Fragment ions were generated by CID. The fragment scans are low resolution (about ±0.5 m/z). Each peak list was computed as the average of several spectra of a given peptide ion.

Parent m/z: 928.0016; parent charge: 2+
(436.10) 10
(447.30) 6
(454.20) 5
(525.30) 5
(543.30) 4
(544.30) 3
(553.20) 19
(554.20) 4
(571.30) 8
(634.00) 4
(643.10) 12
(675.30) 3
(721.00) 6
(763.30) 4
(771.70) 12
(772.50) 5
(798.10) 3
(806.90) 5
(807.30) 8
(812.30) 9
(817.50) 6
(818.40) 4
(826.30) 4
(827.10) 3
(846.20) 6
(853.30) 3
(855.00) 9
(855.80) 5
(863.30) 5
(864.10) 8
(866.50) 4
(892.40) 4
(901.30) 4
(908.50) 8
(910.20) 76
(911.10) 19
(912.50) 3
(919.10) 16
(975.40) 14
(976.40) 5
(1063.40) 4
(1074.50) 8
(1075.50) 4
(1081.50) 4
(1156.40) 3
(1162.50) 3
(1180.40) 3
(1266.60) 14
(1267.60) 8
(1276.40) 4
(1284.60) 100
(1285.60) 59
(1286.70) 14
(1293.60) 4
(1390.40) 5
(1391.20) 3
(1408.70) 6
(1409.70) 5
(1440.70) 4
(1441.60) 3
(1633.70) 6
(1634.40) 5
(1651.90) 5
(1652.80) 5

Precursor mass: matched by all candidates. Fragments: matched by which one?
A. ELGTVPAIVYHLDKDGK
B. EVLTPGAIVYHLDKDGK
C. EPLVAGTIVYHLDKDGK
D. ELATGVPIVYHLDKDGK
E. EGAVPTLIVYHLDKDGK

D = ELATGVPIVYHLDKDGK. In terms of matched b and y ions, the counts are 13 for A, 12 for B, 12 for C, 19 for D and 13 for E.

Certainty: very high
Assigned peaks: 1284.60 y11, 1285.60 y11 M+1, 553.20 b6-H2O, 919.10 precursor-H2O^2+, 975.40 y8, 1266.60 y11-H2O, 643.10 y11^2+, 771.70 y14^2+, 812.30 y7, 1074.50 y9, 807.30 y15^2+, 571.30 b6, 721.00 y13^2+, 1408.70 b13, 447.30 y4, 454.20 b5-H2O, 976.40 y8 M+1, 1409.70 b13 M+1, 1651.90 b15, 1652.80 b15 M+1, 543.30 a6, 1440.70 y13, 1075.50 y9 M+1, 763.30 b8-H2O, 1293.60 b12, 675.30 y6, 1441.60 y13 M+1, 1162.50 b11-H2O